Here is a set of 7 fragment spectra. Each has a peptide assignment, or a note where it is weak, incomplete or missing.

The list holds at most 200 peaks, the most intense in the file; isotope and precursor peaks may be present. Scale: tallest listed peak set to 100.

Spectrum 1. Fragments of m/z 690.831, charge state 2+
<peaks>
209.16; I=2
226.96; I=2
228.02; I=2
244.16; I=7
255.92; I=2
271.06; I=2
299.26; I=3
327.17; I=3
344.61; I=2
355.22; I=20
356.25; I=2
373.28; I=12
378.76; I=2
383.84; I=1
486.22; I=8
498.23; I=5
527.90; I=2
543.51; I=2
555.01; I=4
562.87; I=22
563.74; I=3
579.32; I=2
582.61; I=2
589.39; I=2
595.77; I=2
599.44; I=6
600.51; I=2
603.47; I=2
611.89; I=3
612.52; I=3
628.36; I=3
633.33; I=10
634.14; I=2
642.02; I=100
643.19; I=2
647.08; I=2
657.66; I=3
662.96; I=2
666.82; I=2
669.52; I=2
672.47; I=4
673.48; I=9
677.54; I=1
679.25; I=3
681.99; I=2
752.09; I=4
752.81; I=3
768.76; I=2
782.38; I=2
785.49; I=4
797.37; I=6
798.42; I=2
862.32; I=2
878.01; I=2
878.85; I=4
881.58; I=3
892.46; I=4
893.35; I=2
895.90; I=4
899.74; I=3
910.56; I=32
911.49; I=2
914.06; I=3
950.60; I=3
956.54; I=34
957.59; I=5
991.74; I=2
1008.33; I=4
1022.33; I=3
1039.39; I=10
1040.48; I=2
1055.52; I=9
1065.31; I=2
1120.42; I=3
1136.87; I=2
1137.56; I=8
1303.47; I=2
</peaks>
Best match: SAS(+79.97)VGNWILEPK
ID confidence: 0.95
Lower-ranked matches: S(+79.97)ASVGNWILEPK [0.05]
Chemical formula: C59H94N15O21P
Explained intensity: 67%
Protein's organism: Arabidopsis thaliana
Fragment annotation (top candidate):
y(2) +PK	244.16
y(3) +E	373.28
y(4) +L	486.22
y(5) +I	599.44
y(6) +W	785.49
y(8) +GN	956.54
y(9) +V	1055.52
y(10)(2+) +S(+79.97)	611.89
b(9)	1008.33
b(10) +E	1137.56
y(3)-18	355.22
y(7)-18	881.58
y(10)-98(2+)	562.87
b(3)-98	228.02
b(4)-98	327.17
b(6)-98	498.23
b(8)-98	797.37
b(9)-98	910.56
b(10)-17	1120.42
parent-98(2+)	642.02
y(5) iso1	600.51
b(8)-98 iso1	798.42
b(9)-98 iso1	911.49
y(8) iso1	957.59

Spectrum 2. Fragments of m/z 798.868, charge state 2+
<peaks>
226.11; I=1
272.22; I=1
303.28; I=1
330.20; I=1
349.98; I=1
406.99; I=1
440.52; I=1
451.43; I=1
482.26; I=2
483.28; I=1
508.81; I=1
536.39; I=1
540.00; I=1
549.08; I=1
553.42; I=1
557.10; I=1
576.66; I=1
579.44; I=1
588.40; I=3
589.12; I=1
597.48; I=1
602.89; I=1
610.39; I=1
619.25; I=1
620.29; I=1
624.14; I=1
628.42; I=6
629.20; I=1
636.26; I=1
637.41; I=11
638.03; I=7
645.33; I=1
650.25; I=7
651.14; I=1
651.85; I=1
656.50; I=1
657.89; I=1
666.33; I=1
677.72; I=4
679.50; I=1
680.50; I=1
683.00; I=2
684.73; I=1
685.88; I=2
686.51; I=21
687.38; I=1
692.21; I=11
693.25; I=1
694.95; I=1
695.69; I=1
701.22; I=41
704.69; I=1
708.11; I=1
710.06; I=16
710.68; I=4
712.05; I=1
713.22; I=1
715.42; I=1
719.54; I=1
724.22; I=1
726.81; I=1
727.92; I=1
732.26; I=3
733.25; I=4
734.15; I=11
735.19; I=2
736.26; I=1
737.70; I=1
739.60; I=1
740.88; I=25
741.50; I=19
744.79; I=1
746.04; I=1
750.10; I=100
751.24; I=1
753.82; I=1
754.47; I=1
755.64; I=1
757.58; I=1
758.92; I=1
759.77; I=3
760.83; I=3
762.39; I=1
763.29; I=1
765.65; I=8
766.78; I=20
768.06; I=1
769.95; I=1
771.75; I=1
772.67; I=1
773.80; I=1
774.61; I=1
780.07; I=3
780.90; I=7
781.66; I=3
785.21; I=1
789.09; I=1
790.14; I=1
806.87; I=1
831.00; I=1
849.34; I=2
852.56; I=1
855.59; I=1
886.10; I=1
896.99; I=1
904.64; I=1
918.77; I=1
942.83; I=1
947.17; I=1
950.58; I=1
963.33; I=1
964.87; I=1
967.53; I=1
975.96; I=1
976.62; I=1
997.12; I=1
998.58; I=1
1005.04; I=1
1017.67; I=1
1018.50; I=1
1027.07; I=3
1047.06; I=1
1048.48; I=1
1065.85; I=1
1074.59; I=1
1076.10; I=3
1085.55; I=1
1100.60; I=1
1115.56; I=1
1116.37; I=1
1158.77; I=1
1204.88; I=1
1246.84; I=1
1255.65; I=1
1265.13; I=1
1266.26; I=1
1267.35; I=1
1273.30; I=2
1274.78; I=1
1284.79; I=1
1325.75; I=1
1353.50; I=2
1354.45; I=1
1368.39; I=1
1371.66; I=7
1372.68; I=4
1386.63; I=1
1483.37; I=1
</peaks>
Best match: none found

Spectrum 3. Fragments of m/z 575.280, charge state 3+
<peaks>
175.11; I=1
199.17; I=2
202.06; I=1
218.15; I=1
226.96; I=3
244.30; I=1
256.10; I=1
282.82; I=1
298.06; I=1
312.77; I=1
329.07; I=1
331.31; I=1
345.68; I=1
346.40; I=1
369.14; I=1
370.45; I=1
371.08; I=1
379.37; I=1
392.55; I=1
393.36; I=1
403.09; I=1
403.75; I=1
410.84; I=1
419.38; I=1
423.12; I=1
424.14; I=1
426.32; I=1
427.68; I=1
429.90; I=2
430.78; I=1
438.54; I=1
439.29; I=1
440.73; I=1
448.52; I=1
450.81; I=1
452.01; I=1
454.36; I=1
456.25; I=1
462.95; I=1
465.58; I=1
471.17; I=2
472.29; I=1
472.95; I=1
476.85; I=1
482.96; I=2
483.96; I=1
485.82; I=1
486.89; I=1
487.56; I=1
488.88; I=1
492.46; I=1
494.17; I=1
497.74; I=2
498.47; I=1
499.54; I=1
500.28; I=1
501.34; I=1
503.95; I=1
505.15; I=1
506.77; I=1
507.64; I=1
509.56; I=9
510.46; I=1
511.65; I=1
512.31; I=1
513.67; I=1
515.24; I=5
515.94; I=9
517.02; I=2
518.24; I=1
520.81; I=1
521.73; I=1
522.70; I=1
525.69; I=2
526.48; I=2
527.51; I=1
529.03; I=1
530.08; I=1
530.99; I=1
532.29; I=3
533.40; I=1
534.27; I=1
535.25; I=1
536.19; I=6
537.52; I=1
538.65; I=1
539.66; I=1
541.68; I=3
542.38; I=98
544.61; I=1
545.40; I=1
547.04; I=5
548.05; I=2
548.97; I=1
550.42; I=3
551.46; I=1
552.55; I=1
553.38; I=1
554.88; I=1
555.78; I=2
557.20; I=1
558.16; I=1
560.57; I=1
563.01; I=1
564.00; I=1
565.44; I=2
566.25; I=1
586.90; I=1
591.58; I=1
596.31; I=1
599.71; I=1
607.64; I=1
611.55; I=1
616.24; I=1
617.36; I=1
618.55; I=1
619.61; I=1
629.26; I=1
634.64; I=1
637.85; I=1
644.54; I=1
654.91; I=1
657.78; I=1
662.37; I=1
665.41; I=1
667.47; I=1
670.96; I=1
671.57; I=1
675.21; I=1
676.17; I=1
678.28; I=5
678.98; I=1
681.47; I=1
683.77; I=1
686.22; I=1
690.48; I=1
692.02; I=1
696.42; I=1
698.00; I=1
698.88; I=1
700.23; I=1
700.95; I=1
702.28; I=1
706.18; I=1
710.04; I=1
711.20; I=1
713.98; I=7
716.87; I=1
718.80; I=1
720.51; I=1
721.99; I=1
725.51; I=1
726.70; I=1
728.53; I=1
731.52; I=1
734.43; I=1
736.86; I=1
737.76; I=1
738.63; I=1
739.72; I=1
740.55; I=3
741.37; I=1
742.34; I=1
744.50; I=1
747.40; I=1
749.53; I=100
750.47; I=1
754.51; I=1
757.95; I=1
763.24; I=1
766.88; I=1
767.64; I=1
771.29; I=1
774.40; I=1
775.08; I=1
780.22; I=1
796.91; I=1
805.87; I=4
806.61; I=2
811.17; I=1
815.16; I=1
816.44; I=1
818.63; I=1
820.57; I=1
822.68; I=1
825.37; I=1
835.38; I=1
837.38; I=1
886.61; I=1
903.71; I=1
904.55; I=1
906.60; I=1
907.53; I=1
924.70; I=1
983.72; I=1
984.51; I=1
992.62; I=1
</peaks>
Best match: ILAASSSQEPSNKS(+79.97)PK
ID confidence: 0.70
Lower-ranked matches: ILAASSSQEPS(+79.97)NKSPK [0.05]; ILAAS(+79.97)SSQEPSNKSPK [0.05]
Fragment annotation (top candidate):
y(12)(2+)	678.28
y(13)(2+) +A	713.98
y(14)(2+) +A	749.53
y(15)(2+) +L	805.87
b(11)(2+)	536.19
a(6)	515.24

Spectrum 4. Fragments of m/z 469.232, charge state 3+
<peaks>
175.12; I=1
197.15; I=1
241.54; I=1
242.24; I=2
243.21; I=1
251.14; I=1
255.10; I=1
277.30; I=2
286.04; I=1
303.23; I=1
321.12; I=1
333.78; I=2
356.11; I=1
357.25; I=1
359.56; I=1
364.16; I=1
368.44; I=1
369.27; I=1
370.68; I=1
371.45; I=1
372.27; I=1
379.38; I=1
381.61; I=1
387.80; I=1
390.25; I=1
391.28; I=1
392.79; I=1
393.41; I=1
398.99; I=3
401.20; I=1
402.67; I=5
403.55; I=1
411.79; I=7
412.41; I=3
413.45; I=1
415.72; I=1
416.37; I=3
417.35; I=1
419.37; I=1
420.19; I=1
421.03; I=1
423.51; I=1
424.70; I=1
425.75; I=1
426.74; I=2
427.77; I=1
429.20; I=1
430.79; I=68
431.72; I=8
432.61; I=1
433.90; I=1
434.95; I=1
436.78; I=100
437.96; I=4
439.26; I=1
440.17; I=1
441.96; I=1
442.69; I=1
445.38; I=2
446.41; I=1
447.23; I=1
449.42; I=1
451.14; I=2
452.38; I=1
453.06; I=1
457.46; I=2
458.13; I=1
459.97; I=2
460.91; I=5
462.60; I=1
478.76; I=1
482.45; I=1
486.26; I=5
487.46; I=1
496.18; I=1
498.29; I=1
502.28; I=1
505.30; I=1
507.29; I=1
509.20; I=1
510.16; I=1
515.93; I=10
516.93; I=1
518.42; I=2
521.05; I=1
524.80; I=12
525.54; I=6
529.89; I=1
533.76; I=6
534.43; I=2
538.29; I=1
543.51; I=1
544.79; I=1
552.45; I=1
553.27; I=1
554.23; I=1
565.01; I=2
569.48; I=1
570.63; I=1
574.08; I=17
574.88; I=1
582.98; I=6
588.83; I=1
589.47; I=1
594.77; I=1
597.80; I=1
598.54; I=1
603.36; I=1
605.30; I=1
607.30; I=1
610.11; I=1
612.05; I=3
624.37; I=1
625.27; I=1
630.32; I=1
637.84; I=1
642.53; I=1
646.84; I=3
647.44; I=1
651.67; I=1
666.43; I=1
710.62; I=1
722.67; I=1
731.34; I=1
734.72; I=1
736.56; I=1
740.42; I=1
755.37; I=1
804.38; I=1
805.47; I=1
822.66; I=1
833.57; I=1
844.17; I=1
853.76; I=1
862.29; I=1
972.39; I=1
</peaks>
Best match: IKEDSS(+79.97)LHLQR
ID confidence: 0.50
Lower-ranked matches: IKEDS(+79.97)SLHLQR [0.45]
Fragment annotation (top candidate):
y(3) +LQR	416.37
y(7)(2+)	460.91
y(8)(2+) +D	518.42
y(9)(2+) +E	582.98
y(10)(2+) +K	646.84
b(2) +IK	242.24
b(4) +ED	486.26
y(7)-98(2+)	411.79
y(9)-98(2+)	533.76
y(9)-18(2+)	574.08
parent-98(3+)	436.78
y(3) iso1	417.35
b(4) iso1	487.46

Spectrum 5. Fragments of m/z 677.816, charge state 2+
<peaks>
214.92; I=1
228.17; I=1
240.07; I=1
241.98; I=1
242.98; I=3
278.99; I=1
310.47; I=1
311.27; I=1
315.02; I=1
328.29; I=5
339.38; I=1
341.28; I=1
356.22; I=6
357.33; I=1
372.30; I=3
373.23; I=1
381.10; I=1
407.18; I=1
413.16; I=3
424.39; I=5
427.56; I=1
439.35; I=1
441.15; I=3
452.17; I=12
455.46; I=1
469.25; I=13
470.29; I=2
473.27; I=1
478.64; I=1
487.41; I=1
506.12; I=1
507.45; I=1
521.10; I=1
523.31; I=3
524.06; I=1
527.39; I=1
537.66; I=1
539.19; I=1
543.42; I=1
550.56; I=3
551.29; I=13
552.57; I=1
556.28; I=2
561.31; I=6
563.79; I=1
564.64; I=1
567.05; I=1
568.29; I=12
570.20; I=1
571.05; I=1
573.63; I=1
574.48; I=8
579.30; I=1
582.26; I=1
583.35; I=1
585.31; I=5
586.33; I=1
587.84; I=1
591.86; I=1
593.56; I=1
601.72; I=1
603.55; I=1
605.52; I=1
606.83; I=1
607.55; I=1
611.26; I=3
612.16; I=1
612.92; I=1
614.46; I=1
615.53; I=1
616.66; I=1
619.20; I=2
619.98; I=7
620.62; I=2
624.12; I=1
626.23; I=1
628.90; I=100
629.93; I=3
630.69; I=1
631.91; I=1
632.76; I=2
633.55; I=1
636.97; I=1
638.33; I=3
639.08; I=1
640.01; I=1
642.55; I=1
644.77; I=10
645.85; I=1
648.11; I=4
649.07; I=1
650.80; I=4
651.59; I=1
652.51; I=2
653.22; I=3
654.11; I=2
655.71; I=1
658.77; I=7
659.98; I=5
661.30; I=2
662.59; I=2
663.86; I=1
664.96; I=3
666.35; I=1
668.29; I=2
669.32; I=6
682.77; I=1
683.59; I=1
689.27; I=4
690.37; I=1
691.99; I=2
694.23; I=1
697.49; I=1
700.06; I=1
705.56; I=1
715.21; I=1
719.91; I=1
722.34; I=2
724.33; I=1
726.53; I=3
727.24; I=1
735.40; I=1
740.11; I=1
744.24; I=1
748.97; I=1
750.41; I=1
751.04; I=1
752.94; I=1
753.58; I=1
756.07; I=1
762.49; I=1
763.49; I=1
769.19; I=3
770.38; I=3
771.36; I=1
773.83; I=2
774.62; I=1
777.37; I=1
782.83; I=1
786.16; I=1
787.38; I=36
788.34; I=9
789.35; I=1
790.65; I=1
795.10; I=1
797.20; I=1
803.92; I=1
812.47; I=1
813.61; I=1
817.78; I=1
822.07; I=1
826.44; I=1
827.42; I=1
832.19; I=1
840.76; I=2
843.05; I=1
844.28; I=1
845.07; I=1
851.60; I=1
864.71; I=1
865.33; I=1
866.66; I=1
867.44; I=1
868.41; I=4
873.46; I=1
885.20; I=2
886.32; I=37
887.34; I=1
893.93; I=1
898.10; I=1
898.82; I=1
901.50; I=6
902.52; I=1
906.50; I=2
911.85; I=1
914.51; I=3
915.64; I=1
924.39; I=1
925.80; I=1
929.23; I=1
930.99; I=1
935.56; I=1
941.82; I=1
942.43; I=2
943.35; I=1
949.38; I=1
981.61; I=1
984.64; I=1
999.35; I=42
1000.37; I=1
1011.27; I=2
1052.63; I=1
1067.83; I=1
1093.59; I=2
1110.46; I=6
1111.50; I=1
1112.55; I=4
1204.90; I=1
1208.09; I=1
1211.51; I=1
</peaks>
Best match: AGNILVDSDGS(+79.97)VK
ID confidence: 0.99
Chemical formula: C53H92N15O24P
Explained intensity: 60%
Fragment annotation:
y(3) +S(+79.97)VK	413.16
y(5) +DG	585.31
y(7) +DS	787.38
y(8) +V	886.32
y(9) +L	999.35
y(10) +I	1112.55
b(3) +AGN	242.98
b(4) +I	356.22
b(5) +L	469.25
b(6) +V	568.29
b(8) +DS	770.38
b(10) +DG	942.43
y(4)-98	372.30
y(6)-98	574.48
y(7)-98	689.27
y(7)-18	769.19
y(9)-98	901.50
b(6)-17	551.29
b(12)-98	1110.46
a(5)	441.15
a(10)	914.51
b(5)-17 or y(4)-18	452.17
parent-98(2+)	628.90
b(4) iso1	357.33
y(4)-98 iso1	373.23
b(5) iso1	470.29
y(5) iso1	586.33
y(7)-98 iso1	690.37
b(8) iso1	771.36
y(8) iso1	887.34
y(9)-98 iso1	902.52
b(10) iso1	943.35
y(9) iso1	1000.37
b(12)-98 iso1	1111.50

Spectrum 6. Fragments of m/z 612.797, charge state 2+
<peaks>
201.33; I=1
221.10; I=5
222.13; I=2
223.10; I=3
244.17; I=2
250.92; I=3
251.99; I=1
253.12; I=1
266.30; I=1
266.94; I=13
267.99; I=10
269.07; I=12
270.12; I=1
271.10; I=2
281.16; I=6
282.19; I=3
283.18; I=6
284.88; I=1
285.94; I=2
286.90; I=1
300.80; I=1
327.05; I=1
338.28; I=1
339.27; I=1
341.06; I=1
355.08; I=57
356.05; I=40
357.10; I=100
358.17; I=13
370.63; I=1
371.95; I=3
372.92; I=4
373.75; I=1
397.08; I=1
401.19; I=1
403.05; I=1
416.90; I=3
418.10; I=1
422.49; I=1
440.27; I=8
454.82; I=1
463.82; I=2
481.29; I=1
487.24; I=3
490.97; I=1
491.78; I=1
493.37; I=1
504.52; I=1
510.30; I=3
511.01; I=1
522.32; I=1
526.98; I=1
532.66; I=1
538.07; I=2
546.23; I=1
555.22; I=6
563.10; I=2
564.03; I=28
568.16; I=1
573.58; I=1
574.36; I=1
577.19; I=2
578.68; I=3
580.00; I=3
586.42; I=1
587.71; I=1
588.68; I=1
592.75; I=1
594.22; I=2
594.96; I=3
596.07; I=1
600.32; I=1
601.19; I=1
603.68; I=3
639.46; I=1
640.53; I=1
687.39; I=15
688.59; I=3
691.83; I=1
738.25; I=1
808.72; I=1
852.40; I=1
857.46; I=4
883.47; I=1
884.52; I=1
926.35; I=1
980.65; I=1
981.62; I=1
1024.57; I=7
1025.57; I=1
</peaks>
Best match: SLS(+79.97)GISLNEPK
ID confidence: 0.55
Lower-ranked matches: S(+79.97)LSGISLNEPK [0.45]
Fragment annotation (top candidate):
y(4)	487.24
y(6) +SL	687.39
y(8) +GI	857.46
y(9) +S(+79.97)	1024.57
y(9)-98(2+)	463.82
b(3)-98	270.12
b(5)-98	440.27
b(9)-98	883.47
a(5)	510.30
parent-98(2+)	564.03
b(9)-98 iso1	884.52
y(9) iso1	1025.57

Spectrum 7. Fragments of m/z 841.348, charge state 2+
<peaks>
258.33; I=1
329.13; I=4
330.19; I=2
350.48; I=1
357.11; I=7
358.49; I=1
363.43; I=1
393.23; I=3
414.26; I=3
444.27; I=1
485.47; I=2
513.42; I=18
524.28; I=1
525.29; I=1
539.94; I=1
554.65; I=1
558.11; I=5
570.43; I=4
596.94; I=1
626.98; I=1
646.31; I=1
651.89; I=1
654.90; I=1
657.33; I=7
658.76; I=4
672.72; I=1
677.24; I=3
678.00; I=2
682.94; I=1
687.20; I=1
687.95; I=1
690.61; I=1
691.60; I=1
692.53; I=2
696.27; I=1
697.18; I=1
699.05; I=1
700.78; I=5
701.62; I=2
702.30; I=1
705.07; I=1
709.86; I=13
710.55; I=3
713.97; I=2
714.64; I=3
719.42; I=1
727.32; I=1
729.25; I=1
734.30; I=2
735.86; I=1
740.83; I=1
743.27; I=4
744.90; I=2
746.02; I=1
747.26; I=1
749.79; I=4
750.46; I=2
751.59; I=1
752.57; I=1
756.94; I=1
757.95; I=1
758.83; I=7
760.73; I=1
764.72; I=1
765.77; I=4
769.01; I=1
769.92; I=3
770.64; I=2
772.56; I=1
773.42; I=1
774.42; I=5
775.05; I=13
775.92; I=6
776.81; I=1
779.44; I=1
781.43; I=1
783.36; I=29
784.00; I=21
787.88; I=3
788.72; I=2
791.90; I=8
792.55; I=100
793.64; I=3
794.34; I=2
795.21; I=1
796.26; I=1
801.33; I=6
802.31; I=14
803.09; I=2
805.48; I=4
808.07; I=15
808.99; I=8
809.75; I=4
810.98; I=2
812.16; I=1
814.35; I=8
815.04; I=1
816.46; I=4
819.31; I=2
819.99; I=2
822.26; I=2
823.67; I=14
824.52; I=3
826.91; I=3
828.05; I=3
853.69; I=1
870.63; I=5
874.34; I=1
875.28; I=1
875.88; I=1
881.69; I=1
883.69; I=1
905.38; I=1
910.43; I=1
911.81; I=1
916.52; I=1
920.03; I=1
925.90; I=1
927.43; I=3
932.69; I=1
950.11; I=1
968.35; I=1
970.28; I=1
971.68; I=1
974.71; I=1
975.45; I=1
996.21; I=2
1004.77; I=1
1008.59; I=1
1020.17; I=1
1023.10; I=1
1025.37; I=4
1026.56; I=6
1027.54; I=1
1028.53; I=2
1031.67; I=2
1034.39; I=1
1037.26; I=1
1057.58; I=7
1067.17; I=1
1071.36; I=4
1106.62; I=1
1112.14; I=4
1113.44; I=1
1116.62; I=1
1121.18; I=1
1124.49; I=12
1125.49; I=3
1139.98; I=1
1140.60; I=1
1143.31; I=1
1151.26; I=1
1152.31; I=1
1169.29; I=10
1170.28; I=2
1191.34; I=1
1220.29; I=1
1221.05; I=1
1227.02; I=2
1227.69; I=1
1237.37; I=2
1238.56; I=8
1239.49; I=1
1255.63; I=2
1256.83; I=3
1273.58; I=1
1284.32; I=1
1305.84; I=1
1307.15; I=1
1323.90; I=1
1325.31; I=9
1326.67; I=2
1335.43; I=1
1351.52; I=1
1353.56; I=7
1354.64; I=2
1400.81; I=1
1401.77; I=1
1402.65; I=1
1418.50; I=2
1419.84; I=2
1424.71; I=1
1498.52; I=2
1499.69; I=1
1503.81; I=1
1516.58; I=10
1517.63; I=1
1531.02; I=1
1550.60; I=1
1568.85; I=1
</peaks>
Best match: RTVGVGS(+79.97)GSSGVNDYM(+15.99)
ID confidence: 0.95
Chemical formula: C64H105N20O29PS
Explained intensity: 45%
Fragment annotation:
y(4)	558.11
y(5) +V	657.33
y(7) +SG	801.33
y(11)	1169.29
y(13) +GV	1325.31
b(3) +RTV	357.11
b(4) +G	414.26
b(5) +V	513.42
b(6) +G	570.43
b(8) +S(+79.97)G	794.34
b(11) +SSG	1025.37
b(12) +V	1124.49
b(13) +N	1238.56
b(14) +D	1353.56
b(15) +Y	1516.58
y(11)-98	1071.36
y(14)-98	1326.67
b(12)-98	1026.56
b(15)-18	1498.52
b(15)-98(2+)	709.86
b(9)-98 or y(7)-18	783.36
parent-98(2+)	792.55
b(8) iso1	795.21
b(12)-98 iso1	1027.54
b(12) iso1	1125.49
y(11) iso1	1170.28
b(13) iso1	1239.49
b(14) iso1	1354.64
b(15)-18 iso1	1499.69
b(15) iso1	1517.63

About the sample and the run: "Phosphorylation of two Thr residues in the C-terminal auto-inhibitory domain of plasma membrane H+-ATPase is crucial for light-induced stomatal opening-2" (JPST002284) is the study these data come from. Organism: Arabidopsis thaliana. Guard cell protoplasts, TCA precipitation, urea lysis, reduction/alkylation, Lys-C/trypsin digestion, HAMMOC titania phosphopeptide enrichment, nanoLC C18 (80 min gradient), LTQ-Orbitrap DDA. Cleavage enzyme: trypsin. The instrument in this experiment was LTQ Orbitrap. MS2 resolution: low (0.5 m/z tolerance).